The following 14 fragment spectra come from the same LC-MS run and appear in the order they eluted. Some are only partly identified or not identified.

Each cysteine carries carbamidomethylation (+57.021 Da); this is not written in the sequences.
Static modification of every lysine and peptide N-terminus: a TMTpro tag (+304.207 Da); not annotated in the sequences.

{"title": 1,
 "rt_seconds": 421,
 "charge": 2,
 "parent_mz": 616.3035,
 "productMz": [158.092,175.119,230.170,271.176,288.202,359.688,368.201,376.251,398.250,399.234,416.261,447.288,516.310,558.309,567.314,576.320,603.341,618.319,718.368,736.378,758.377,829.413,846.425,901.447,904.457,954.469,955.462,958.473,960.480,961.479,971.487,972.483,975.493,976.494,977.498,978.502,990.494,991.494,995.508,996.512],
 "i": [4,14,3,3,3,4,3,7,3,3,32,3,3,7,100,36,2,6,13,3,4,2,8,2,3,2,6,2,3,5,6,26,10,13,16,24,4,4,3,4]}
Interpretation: AAS[Phospho]SDQLR
How sure: 0.98
Close rivals: none
Intensity explained: 52%
Ion assignments: 158.092 y1-NH3; 175.119 y1; 271.176 y2-NH3; 288.202 y2; 376.251 b1; 398.250 y3-H2O; 399.234 y3-NH3; 416.261 y3; 447.288 b2; 516.310 b3-H3PO4; 567.314 parent-H3PO4++; 603.341 b4-H3PO4; 618.319 y5; 718.368 b5-H3PO4; 758.377 y7-H3PO4; 846.425 b6-H3PO4

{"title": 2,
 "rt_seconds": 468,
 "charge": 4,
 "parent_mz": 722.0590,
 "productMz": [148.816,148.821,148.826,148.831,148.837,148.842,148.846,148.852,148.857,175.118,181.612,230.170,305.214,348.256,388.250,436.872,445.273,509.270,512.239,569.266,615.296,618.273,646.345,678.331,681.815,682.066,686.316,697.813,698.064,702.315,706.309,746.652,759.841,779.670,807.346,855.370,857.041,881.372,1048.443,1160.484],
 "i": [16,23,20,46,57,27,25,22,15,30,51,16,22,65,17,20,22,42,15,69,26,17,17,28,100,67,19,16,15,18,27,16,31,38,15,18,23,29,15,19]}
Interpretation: M[Oxidation]GPS[Phospho]GGEGMEPERRDSQDGSSYR
How sure: 0.50
Close rivals: M[Oxidation]GPSGGEGMEPERRDS[Phospho]QDGSSYR (0.05)
Localization is not certain.
Ion assignments (best match): 175.118 y1; 305.214 whole tag; 445.273 b2-CH4SO; 509.270 b2; 512.239 y4; 569.266 y5; 881.372 y8-H2O; 1048.443 y19-NH3++

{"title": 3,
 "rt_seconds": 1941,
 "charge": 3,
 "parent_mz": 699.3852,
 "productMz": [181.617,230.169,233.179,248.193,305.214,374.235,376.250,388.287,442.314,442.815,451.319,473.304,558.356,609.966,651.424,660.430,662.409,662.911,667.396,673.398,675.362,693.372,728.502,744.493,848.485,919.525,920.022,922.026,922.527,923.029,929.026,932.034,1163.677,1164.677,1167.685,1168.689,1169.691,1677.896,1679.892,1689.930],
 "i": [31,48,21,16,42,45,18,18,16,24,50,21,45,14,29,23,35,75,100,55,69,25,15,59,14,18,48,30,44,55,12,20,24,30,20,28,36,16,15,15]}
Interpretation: S[Phospho]VSDPVEDKK
How sure: 0.75
Close rivals: SVS[Phospho]DPVEDKK (0.15)
Localization is not certain.
Ion assignments (best match): 305.214 whole tag; 442.314 y2++; 451.319 y1; 473.304 b2-H3PO4; 662.409 y6++; 675.362 b4-H3PO4; 693.372 parent-H2O+++

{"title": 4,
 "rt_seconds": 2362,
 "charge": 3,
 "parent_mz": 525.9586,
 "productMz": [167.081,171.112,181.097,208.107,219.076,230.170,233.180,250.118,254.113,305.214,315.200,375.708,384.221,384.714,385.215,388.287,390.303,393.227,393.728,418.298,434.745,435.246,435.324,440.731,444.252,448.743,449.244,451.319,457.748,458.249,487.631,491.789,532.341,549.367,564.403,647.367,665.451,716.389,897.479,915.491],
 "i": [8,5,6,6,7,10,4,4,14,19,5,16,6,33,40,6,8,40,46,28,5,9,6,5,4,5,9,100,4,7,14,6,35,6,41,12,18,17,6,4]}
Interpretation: LNDS[Phospho]PTLK
How sure: 0.99
Close rivals: none
Intensity explained: 45%
Ion assignments: 305.214 whole tag; 390.303 a1; 418.298 b1; 451.319 y1; 532.341 b2; 564.403 y2; 647.367 b3; 665.451 y3; 716.389 b4-H3PO4

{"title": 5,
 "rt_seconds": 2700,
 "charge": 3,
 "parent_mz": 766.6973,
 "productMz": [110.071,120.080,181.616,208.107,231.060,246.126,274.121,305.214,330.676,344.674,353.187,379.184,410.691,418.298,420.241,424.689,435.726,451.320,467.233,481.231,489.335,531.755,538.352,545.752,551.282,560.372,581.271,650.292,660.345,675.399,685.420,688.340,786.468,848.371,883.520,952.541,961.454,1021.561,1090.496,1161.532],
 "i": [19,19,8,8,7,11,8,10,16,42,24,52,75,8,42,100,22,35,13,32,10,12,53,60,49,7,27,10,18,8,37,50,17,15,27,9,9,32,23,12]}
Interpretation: DMHCLEASS[Phospho]PTFSK
How sure: 0.90
Close rivals: DMHCLEAS[Phospho]SPTFSK (0.10)
Localization is not certain.
Intensity explained: 70%
Ion assignments (best match): 110.071 H immonium; 120.080 F immonium; 246.126 internal CL-CO; 274.121 internal CL; 305.214 whole tag; 344.674 b3++; 420.241 b1; 424.689 b4++; 451.320 y1; 481.231 b5++; 538.352 y2; 545.752 b6++; 551.282 b2; 581.271 b7++; 660.345 a3; 685.420 y3; 688.340 b3; 786.468 y4; 848.371 b4; 883.520 y5; 952.541 y6-H3PO4; 961.454 b5; 1090.496 b6; 1161.532 b7

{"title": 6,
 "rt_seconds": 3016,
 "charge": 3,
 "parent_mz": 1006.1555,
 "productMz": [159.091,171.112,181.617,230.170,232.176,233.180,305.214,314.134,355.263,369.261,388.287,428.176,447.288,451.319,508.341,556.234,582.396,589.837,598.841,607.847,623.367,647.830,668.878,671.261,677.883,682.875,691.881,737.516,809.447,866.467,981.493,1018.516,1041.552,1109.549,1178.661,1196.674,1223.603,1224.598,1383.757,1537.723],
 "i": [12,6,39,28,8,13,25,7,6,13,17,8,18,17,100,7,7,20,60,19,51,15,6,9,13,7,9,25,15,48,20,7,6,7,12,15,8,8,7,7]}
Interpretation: KSS[Phospho]TSDWPTDNQDGWDGK
How sure: 0.75
Close rivals: KS[Phospho]STSDWPTDNQDGWDGK (0.20)
Localization is not certain.
Ion assignments (best match): 159.091 W immonium; 305.214 whole tag; 314.134 internal PTD; 369.261 b1++; 428.176 internal PTDN; 447.288 b3-H3PO4++; 451.319 y1; 508.341 y2; 556.234 internal PTDNQ; 598.841 b6-H3PO4++; 623.367 y3; 647.830 b6++; 671.261 internal PTDNQD; 691.881 b7-H3PO4++; 737.516 b1; 809.447 y4; 866.467 y5; 981.493 y6; 1109.549 y7; 1196.674 b6-H3PO4; 1223.603 y8; 1224.598 y8 isotope

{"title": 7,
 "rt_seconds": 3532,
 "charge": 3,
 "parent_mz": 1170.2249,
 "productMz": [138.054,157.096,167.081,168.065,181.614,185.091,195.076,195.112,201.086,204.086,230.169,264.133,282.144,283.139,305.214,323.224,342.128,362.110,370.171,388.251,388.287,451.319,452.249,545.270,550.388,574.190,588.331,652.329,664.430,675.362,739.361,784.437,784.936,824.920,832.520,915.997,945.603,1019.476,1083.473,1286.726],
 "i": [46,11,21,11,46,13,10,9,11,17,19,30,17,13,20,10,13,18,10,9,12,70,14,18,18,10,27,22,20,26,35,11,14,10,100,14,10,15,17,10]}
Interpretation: M[Oxidation]AESPCSPSGQQPPS[Phospho]PPSPDELPANVK
How sure: 0.75
Close rivals: M[Oxidation]AESPCSPSGQQPPSPPS[Phospho]PDELPANVK (0.05); M[Oxidation]AESPCSPS[Phospho]GQQPPSPPSPDELPANVK (0.05)
Localization is not certain.
Ion assignments (best match): 157.096 internal SP-CO; 167.081 internal SP-H2O; 185.091 internal SP; 195.112 internal PP; 201.086 internal AE; 264.133 internal PPS-H2O; 282.144 internal PPS; 283.139 internal PAN; 305.214 whole tag; 342.128 internal PDE; 362.110 internal PPS[Phospho]; 370.171 internal PSGQ; 451.319 y1; 452.249 b1; 550.388 y2; 588.331 b3-CH4SO; 652.329 b3; 664.430 y3; 675.362 b4-CH4SO; 739.361 b4; 784.437 y12++; 784.936 y12++ isotope; 832.520 y5; 915.997 y15-H3PO4++; 945.603 y6; 1019.476 b7-CH4SO; 1083.473 b7; 1286.726 y9

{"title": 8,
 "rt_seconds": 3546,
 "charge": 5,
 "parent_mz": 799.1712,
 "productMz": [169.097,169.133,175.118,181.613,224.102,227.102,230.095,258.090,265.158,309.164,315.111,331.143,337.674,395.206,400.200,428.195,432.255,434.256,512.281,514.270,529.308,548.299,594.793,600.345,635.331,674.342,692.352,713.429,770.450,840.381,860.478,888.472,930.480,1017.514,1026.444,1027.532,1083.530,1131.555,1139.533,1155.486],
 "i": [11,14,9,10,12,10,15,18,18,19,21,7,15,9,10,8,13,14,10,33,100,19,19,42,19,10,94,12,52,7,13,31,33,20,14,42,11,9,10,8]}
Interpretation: ENSGPVENGVS[Phospho]DQEGEEQAREPELPCGLAPAVSR
How sure: 0.90
Close rivals: none
Intensity explained: 84%
Ion assignments: 169.097 internal AP; 175.118 y1; 227.102 internal EP; 230.095 internal PC-CO; 258.090 internal PC; 265.158 y5++; 315.111 internal PCG; 331.143 internal CGL; 428.195 internal LPCG; 432.255 y4; 434.256 b1; 512.281 y5-NH3; 514.270 y10++; 529.308 y5; 548.299 b2; 600.345 y6; 635.331 b3; 674.342 b4-H2O; 692.352 b4; 713.429 y7; 770.450 y8; 860.478 a6; 888.472 b6; 930.480 y9; 1017.514 b7; 1027.532 y10; 1083.530 y20++; 1131.555 b8; 1139.533 y21-NH3++

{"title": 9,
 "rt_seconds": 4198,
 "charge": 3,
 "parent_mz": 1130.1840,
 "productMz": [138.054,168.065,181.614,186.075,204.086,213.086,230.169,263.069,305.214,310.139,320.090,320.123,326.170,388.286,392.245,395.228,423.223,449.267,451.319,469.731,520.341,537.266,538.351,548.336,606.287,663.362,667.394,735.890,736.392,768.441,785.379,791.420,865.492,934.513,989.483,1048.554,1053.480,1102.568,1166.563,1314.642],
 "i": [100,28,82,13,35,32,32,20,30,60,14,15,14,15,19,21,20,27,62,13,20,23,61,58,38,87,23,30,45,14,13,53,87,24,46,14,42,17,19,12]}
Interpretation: SGVDQM[Oxidation]DLFGDM[Oxidation]STPPDLNS[Phospho]PTESK
How sure: 0.99
Close rivals: none
Intensity explained: 71%
Ion assignments: 213.086 internal PD; 263.069 internal M[Oxidation]D; 305.214 whole tag; 310.139 internal PPD; 320.090 internal GDM[Oxidation]; 320.123 internal FGD; 326.170 internal PDL; 392.245 b1; 423.223 internal PPDL; 449.267 b2; 451.319 y1; 520.341 a3; 537.266 internal PPDLN; 538.351 y2; 548.336 b3; 663.362 b4; 667.394 y3; 735.890 y11-H3PO4++; 736.392 y11-H3PO4++ isotope; 768.441 y4; 791.420 b5; 865.492 y5; 934.513 y6-H3PO4; 989.483 b7-CH4SO; 1048.554 y7-H3PO4; 1053.480 b7; 1102.568 b8-CH4SO; 1166.563 b8

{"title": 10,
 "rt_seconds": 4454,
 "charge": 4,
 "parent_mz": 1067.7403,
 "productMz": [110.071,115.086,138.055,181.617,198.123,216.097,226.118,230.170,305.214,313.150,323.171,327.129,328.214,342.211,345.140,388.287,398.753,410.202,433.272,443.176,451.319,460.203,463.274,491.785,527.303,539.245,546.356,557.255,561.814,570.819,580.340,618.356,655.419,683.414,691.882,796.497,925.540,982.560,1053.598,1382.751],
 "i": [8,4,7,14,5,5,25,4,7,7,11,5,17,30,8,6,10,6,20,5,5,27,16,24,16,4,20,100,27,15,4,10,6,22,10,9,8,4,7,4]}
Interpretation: QLHLEGASLELS[Phospho]DDDTESKTS[Phospho]DVNETQPPQSE
How sure: 0.10
Close rivals: QLHLEGASLELSDDDTES[Phospho]KTS[Phospho]DVNETQPPQSE (0.10); QLHLEGASLELS[Phospho]DDDTES[Phospho]KTSDVNETQPPQSE (0.10); QLHLEGASLELSDDDTESKT[Phospho]S[Phospho]DVNETQPPQSE (0.05)
Localization is not certain.
Ion assignments (best match): 110.071 H immonium; 198.123 internal QP-CO; 216.097 internal QS; 226.118 internal QP; 305.214 whole tag; 313.150 internal PQS; 323.171 internal QPP; 342.211 b3++; 345.140 y3-H2O; 398.753 b4++; 410.202 internal PPQS; 433.272 b1; 443.176 y4-NH3; 460.203 y4; 463.274 b5++; 491.785 b6++; 527.303 b7++; 539.245 y5-H2O; 546.356 b2; 557.255 y5; 561.814 b8-H2O++; 570.819 b8++; 618.356 b9-H2O++; 655.419 a3; 683.414 b3; 691.882 b10++; 796.497 b4; 925.540 b5; 982.560 b6; 1053.598 b7; 1382.751 b10

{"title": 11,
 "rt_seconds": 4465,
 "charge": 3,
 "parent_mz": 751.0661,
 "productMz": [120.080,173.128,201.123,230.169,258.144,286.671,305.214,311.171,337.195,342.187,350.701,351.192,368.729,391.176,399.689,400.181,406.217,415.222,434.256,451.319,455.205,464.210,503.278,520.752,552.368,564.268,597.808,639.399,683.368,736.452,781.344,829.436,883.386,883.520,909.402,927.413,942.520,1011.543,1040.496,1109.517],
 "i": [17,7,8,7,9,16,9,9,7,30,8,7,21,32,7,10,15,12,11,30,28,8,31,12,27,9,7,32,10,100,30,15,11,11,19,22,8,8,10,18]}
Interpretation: ES[Phospho]PTQISIGAFPSTK
How sure: 0.99
Close rivals: none
Intensity explained: 63%
Ion assignments: 120.080 F immonium; 173.128 internal IS-CO; 201.123 internal IS; 258.144 internal SIG; 305.214 whole tag; 368.729 y4++; 434.256 b1; 451.319 y1; 503.278 b2-H3PO4; 552.368 y2; 639.399 y3; 736.452 y4; 781.344 b4-H2O; 829.436 b5-H3PO4; 883.520 y5; 909.402 b5-H2O; 927.413 b5; 942.520 b6-H3PO4; 1040.496 b6; 1109.517 b7-H2O

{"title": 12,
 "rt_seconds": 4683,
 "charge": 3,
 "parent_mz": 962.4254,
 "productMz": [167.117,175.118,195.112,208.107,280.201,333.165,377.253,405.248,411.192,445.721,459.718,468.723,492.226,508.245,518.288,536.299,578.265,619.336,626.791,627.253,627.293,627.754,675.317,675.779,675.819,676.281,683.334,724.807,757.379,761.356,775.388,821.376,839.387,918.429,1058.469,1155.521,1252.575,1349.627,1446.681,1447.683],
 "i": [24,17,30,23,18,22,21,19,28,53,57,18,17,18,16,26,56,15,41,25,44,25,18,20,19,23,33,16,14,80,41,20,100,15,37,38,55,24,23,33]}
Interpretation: GSSM[Oxidation]S[Phospho]SPPPLPPPPPMS[Phospho]PSWSER
How sure: 0.75
Close rivals: GSSM[Oxidation]SS[Phospho]PPPLPPPPPMS[Phospho]PSWSER (0.15)
Localization is not certain.
Ion assignments (best match): 167.117 internal PP-CO; 175.118 y1; 195.112 internal PP; 405.248 internal PPPL; 518.288 b3-H2O; 536.299 b3; 578.265 y10-H3PO4++; 619.336 b4-CH4SO; 626.791 y11-H3PO4++; 627.253 y10++; 627.293 y11-H3PO4++ isotope; 627.754 y10++ isotope; 675.317 y12-H3PO4++; 675.779 y11++; 675.819 y12-H3PO4++ isotope; 676.281 y11++ isotope; 683.334 b4; 761.356 y6; 839.387 b6-H3PO4; 1058.469 y9-H3PO4; 1155.521 y10-H3PO4; 1252.575 y11-H3PO4; 1349.627 y12-H3PO4; 1446.681 y13-H3PO4; 1447.683 y13-H3PO4 isotope

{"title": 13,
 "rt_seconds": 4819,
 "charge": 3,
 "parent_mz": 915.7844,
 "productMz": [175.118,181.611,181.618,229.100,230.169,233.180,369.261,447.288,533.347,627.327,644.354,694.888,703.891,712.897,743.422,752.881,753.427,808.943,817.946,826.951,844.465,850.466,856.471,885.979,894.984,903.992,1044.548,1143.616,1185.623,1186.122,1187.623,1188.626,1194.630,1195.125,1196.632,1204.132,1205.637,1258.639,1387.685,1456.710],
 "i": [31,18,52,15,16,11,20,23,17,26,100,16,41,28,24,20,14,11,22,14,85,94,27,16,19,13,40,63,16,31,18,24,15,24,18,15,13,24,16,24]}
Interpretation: KSS[Phospho]TVS[Phospho]EDVEATVPMLQR
How sure: 0.65
Close rivals: KS[Phospho]STVS[Phospho]EDVEATVPMLQR (0.25)
Localization is not certain.
Ion assignments (best match): 175.118 y1; 229.100 internal PM; 369.261 b1++; 447.288 b3-H3PO4++; 627.327 y5-NH3; 644.354 y5; 743.422 y6; 752.881 b8-H3PO4++; 844.465 y7; 1044.548 y9; 1143.616 y10; 1258.639 y11; 1387.685 y12; 1456.710 y13-H3PO4

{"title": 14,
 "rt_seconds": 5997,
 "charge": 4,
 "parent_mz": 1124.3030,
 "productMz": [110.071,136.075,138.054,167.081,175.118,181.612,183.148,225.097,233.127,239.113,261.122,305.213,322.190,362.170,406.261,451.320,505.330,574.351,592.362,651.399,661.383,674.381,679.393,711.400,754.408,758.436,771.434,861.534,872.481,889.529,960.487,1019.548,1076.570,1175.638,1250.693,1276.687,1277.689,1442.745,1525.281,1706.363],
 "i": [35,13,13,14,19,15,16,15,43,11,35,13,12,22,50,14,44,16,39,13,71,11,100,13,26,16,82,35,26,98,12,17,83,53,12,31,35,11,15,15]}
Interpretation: TVSSPIPYTPS[Phospho]PSSSRPIS[Phospho]PGLSYASHTVGFTPPTSLTR
How sure: 0.25
Close rivals: TVSSPIPYTPS[Phospho]PSSSRPISPGLSYAS[Phospho]HTVGFTPPTSLTR (0.10); TVSSPIPYTPS[Phospho]PSSSRPISPGLS[Phospho]YASHTVGFTPPTSLTR (0.10); TVSSPIPYTPS[Phospho]PSSS[Phospho]RPISPGLSYASHTVGFTPPTSLTR (0.05)
Localization is not certain.
Ion assignments (best match): 110.071 H immonium; 136.075 Y immonium; 175.118 y1; 225.097 internal SH; 233.127 internal PY-CO; 239.113 internal HT; 261.122 internal PY; 305.213 whole tag; 362.170 internal PYT; 406.261 b1; 505.330 b2; 574.351 b3-H2O; 592.362 b3; 651.399 a4; 661.383 b4-H2O; 674.381 y6; 679.393 b4; 754.408 y7-NH3; 758.436 b5-H2O; 771.434 y7; 861.534 a6; 872.481 y8; 889.529 b6; 1019.548 y9; 1076.570 y10; 1175.638 y11; 1250.693 b9; 1276.687 y12; 1277.689 y12 isotope

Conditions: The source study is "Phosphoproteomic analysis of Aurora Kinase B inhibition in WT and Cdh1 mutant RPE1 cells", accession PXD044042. Sample: Homo sapiens. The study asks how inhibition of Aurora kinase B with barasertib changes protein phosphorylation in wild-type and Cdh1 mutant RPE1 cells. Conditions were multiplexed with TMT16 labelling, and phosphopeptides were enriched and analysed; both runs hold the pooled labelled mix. Sample conditions: strain: RPE1; material: cells; tmt mix: wild type and Cdh1 mutant, barasertib and untreated. enzyme=trypsin. Spectra were recorded on Orbitrap Eclipse using HCD fragmentation.